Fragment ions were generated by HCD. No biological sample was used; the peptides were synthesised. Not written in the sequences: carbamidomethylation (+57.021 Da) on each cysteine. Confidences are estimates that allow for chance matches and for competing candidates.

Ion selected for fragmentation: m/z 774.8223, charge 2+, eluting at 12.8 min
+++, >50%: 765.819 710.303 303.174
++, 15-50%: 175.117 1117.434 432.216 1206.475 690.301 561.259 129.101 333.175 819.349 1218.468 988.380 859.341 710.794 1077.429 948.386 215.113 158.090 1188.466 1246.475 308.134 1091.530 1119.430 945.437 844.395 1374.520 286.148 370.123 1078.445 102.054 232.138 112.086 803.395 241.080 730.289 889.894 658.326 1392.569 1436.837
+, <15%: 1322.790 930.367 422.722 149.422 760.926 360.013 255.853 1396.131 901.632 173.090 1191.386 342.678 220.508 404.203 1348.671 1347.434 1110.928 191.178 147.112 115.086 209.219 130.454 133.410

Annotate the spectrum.
p-H2O++: 765.819
y12++: 710.303
y3: 303.174
y1: 175.117
b9: 1117.434
y4: 432.216
y10: 1206.475
y6: 690.301
y5: 561.259
y7: 819.349
a10: 1218.468
b8: 988.380
b7: 859.341
y9: 1077.429
y8: 948.386
y2-NH3: 215.113
y1-NH3: 158.090
y10-H2O: 1188.466
b10: 1246.475
b12: 1374.520
y3-NH3: 286.148
a1: 102.054
y2: 232.138
imm. R-NH3: 112.086
b6: 730.289
y8-H2O: 930.367

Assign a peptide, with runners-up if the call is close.
1. EGREEEEEEEAGR	99%

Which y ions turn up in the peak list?
y1, y2, y3, y4, y5, y6, y7, y8, y9, y10 and y12.